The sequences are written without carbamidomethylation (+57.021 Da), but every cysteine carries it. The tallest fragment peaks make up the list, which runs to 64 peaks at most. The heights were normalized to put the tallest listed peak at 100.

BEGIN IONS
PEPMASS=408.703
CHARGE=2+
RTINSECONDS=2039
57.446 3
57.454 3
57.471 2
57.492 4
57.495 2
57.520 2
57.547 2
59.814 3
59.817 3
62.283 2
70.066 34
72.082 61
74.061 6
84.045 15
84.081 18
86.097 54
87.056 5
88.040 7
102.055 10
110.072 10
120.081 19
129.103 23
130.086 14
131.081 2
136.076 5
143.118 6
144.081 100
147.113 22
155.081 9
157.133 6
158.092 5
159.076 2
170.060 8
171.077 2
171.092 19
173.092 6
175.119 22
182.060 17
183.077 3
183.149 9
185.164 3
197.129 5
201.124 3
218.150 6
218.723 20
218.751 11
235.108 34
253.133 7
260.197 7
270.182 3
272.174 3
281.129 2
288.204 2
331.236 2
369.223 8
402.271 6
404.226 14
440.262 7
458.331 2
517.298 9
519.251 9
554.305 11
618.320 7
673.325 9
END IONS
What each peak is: 235.11 -> a2, 70.07 -> imm P, 175.12 -> y1, 120.08 -> imm F, 554.31 -> y5, 369.22 -> y3, 440.26 -> y4, 88.04 -> a1, 87.06 -> imm N, 158.09 -> y1-NH3, 272.17 -> y2
Sequences that fit:
  DFNAPPR (99%)
Modifications: none
Chemical formula: C36H53N11O11
Bonds covered: 5 of 6
Taxon: Drosophila melanogaster
Measured neutral mass: 815.391 Da
Order taken from the database: D1-F2

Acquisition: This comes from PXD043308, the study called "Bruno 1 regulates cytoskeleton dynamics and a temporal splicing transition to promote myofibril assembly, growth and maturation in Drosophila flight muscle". Species sampled: Drosophila melanogaster. enzyme=trypsin. Run on Q Exactive HF, fragmented with HCD.